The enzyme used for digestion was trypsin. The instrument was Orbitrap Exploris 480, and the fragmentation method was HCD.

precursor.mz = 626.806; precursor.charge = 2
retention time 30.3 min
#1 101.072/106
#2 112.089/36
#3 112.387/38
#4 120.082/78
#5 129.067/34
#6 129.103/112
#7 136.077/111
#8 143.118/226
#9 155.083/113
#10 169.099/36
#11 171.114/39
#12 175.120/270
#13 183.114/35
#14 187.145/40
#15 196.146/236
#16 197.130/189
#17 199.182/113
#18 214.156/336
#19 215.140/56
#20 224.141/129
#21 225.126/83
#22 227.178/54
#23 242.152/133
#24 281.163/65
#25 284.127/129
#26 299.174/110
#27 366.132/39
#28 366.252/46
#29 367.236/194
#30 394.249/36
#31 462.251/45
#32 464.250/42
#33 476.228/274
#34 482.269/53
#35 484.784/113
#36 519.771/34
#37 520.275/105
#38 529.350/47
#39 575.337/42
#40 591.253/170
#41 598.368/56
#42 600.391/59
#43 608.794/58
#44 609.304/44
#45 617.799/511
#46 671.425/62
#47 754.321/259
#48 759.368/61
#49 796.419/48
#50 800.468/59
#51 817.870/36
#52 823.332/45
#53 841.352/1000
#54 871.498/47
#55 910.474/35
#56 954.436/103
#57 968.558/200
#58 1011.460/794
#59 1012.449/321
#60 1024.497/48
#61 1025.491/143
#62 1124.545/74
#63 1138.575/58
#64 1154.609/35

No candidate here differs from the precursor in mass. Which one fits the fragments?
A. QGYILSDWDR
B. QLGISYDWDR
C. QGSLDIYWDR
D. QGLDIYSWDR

B - QLGISYDWDR.

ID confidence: 0.99
Peak annotations:
- y1, 175.120
- y3, 476.228
- y4, 591.253
- y5, 754.321
- y6, 841.352
- y7, 954.436
- y8, 1011.460
- y9, 1124.545
- b2, 242.152
- b3, 299.174
- b2-H2O, 224.141
- b2-NH3, 225.126
- b3-H2O, 281.163
- b4-H2O, 394.249
- b5-NH3, 482.269
- b7-H2O, 759.368
- a1, 101.072
- a2, 214.156
- precursor-H2O++, 617.799
- int. LG-CO, 143.118
- int. LG, 171.114
- int. SYD, 366.132
- immonium R-NH3, 112.089
- immonium Y, 136.077